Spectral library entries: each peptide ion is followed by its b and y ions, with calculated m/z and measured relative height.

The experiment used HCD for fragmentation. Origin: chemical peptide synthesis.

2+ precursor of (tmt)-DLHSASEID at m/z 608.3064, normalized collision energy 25
247.129 60 [y2]
341.690 20 [b4^2]
345.197 10 [b1]
376.171 10 [y3]
377.208 70 [b5^2]
420.724 80 [b6^2]
458.281 10 [b2]
463.203 20 [y4]
485.246 999 [b7^2]
541.788 490 [b8^2]
595.340 60 [b3]
682.372 20 [b4]
753.409 40 [b5]
840.441 20 [b6]
969.484 40 [b7]

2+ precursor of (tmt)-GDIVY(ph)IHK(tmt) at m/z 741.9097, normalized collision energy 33
287.192 100 [b1]
376.276 819 [y1]
402.219 999 [b2]
513.335 549 [y2]
515.303 410 [b3]
541.304 40 [y6^2]
554.276 40 [b7^2]
614.371 360 [b4]
626.419 240 [y3]
857.401 320 [b5]
869.448 200 [y4]
968.517 220 [y5]
970.485 300 [b6]
1081.601 310 [y6]
1107.544 190 [b7]
1196.628 40 [y7]

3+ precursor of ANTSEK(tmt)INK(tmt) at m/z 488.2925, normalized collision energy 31
186.087 370 [b2]
287.135 90 [b3]
302.205 20 [y3^2]
376.276 500 [y1]
430.737 40 [b6^2]
480.834 599 [y4^2]
490.319 959 [y2]
545.355 529 [y5^2]
588.871 999 [y6^2]
603.403 400 [y3]
639.395 929 [y7^2]
696.417 40 [y8^2]

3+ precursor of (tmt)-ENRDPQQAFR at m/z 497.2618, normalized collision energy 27
175.119 182 [y1]
315.182 91 [b3^2]
359.213 136 [b1]
372.696 999 [b4^2]
373.701 182 [y6^2]
473.256 45 [b2]
485.251 45 [b6^2]
521.283 91 [y4]
549.281 45 [b7^2]
566.286 136 [y9^2]
584.799 136 [b8^2]
658.333 91 [b9^2]
746.394 318 [y6]

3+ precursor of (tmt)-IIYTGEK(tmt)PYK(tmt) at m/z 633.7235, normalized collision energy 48
343.254 999 [b1]
376.276 440 [y1]
456.338 390 [b2]
497.328 30 [y4^2]
539.339 110 [y2]
590.361 20 [y6^2]
619.402 120 [b3]
636.392 440 [y3]
640.884 20 [y7^2]
720.449 60 [b4]
722.416 20 [y8^2]
777.471 50 [b5]
906.513 60 [b6]
993.650 20 [y4]

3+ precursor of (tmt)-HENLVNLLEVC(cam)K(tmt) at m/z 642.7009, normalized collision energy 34
268.657 80 [y2^2]
305.661 230 [b3^2]
318.191 30 [y3^2]
362.203 430 [b4^2]
367.229 30 [b1]
376.276 270 [y1]
411.737 230 [b5^2]
468.759 999 [b6^2]
496.272 40 [b2]
525.301 500 [b7^2]
536.306 649 [y2]
581.843 30 [b8^2]
610.315 110 [b3]
635.375 360 [y3]
646.364 20 [b9^2]
723.399 150 [b4]
764.417 350 [y4]
822.467 130 [b5]
877.501 120 [y5]
936.510 120 [b6]
990.586 10 [y6]
1049.594 50 [b7]
1104.628 30 [y7]
1162.678 10 [b8]

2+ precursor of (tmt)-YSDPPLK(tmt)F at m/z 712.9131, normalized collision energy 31
393.234 60 [b1]
415.771 10 [y5^2]
480.266 40 [b2]
523.344 40 [y2]
595.292 989 [b3]
630.374 90 [b7^2]
636.428 20 [y3]
692.345 10 [b4]
733.481 70 [y4]
830.534 999 [y5]
902.482 10 [b6]
945.561 20 [y6]
1032.593 40 [y7]

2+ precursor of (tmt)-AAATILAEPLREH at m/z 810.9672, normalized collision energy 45
156.077 709 [y1]
285.119 130 [y2]
301.207 999 [b1]
372.244 829 [b2]
441.220 70 [y3]
443.282 659 [b3]
544.329 929 [b4]
554.305 30 [y4]
651.357 300 [y5]
657.413 609 [b5]
770.497 290 [b6]
841.534 130 [b7]
851.437 30 [y7]
964.521 30 [y8]
970.577 60 [b8]

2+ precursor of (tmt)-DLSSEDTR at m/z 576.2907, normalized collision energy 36
175.119 90 [y1]
276.167 999 [y2]
345.197 110 [b1]
391.194 30 [y3]
458.281 50 [b2]
545.313 60 [b3]
632.345 40 [b4]
694.300 20 [y6]
761.388 70 [b5]
807.384 100 [y7]
876.415 669 [b6]
977.462 10 [b7]

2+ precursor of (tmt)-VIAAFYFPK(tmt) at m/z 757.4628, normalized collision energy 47
329.239 999 [b1]
376.276 310 [y1]
442.323 509 [b2]
473.328 859 [y2]
513.360 579 [b3]
584.397 519 [b4]
620.397 90 [y3]
731.465 220 [b5]
783.460 30 [y4]
894.529 40 [b6]